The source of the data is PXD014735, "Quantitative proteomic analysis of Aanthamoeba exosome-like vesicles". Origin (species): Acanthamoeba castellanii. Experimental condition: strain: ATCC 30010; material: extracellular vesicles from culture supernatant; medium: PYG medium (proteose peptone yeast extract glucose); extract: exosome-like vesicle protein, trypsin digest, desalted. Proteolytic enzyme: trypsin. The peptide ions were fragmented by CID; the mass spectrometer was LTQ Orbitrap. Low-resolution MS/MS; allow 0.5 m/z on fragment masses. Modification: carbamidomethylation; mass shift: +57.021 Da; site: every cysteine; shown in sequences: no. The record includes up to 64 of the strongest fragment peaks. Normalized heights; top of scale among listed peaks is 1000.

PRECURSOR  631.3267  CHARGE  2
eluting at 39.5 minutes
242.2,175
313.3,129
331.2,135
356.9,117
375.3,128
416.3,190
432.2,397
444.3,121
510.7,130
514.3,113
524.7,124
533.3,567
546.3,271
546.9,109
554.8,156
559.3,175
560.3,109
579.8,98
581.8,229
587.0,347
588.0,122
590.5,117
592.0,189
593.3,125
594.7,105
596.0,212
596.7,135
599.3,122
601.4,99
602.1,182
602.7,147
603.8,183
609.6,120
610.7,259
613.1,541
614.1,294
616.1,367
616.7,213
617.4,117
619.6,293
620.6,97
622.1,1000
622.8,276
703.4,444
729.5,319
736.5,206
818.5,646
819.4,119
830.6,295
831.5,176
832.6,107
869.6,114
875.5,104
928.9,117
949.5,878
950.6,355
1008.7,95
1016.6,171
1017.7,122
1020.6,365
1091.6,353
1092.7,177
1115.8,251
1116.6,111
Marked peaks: parent-H2O++ = 622.1; y9 = 949.5; y8 = 818.5; y5 = 533.3; y7 = 703.4; y4 = 432.2; y10 = 1020.6; y9 isotope = 950.6; y11 = 1091.6; b8 = 729.5; b9 = 830.6; a5 = 416.3; y11 isotope = 1092.7; b9 isotope = 831.5; b3 = 242.2; b6 = 559.3; b11 = 1016.6; b4 = 313.3; y3 = 375.3; b11 isotope = 1017.7; b5 = 444.3; y8 isotope = 819.4; b10-H2O = 869.6
Sequence: GIAAMDAVTGEVK - 0.99
PTMs: none
Chemical formula: C53H92N14O19S
Precursor error: +0.4 ppm
Backbone bonds with an ion: 9 of 12
Species: Acanthamoeba castellanii
Neutral mass: 1260.639 Da
Peptide ends: one end was not made by the enzyme